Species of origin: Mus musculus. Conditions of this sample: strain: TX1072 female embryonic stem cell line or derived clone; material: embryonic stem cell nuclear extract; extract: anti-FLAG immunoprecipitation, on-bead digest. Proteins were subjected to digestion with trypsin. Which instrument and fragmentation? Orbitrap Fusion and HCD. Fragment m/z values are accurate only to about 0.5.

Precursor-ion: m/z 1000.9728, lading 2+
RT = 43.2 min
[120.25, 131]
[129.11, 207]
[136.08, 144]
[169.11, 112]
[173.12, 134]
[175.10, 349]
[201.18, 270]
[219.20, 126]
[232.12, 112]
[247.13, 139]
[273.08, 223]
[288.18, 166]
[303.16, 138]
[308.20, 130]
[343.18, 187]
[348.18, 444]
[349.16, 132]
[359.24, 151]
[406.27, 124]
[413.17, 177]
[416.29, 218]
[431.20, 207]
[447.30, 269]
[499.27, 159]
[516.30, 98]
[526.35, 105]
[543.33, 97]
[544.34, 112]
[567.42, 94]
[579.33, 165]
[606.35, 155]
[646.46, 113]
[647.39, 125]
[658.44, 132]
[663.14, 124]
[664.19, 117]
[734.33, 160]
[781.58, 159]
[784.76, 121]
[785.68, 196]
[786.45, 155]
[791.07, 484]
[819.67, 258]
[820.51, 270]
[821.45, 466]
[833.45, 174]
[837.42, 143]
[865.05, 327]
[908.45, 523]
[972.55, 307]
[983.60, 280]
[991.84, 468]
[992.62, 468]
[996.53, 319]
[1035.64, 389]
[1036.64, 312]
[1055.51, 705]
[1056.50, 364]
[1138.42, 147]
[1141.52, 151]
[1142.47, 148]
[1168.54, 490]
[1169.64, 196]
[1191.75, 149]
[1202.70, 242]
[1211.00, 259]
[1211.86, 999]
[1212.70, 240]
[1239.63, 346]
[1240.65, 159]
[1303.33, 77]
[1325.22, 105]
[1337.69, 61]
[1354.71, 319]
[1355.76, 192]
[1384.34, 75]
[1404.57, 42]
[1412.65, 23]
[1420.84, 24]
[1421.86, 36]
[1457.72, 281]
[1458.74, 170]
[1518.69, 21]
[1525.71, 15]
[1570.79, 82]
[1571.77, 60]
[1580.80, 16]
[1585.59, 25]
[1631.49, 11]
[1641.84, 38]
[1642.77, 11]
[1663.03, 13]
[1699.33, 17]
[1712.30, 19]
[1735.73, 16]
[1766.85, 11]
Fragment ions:
175.10	y1 +R
606.35	y5
821.45	y7 +SQ
908.45	y8 +S
1055.51	y9 +F
1168.54	y10 +L
1239.63	y11 +A
1354.71	y12 +D
1457.72	y13 +C
1570.79	y14 +L
1641.84	y15 +A
865.05	y16++ +S
273.08	b3 +SGQ
431.20	b5 +SA
544.34	b6 +L
647.39	b7 +C
833.45	b9 +DA
1337.69	y12-NH3
343.18	b4-NH3
413.17	b5-H2O
526.35	b6-H2O
516.30	a6
734.33	y6 or a8
991.84	precursor-H2O++
1056.50	y9 13C
1169.64	y10 13C
1240.65	y11 13C
1355.76	y12 13C
1458.74	y13 13C
1571.77	y14 13C
1642.77	y15 13C
Interpretation: SGQSALCDALFSSQSSKER
How sure: firm, 99%
Modified residues: none; Formula: C81H133N25O32S; Calculated mass: 1999.9269 Da; Mass error: +2.1 ppm; Protein: E3 SUMO-protein ligase RanBP2 (Ranbp2, Q9ERU9); Residues: 380-398; Residues whose order the peaks leave open: S1-Q3, S13-Q14, S15-E18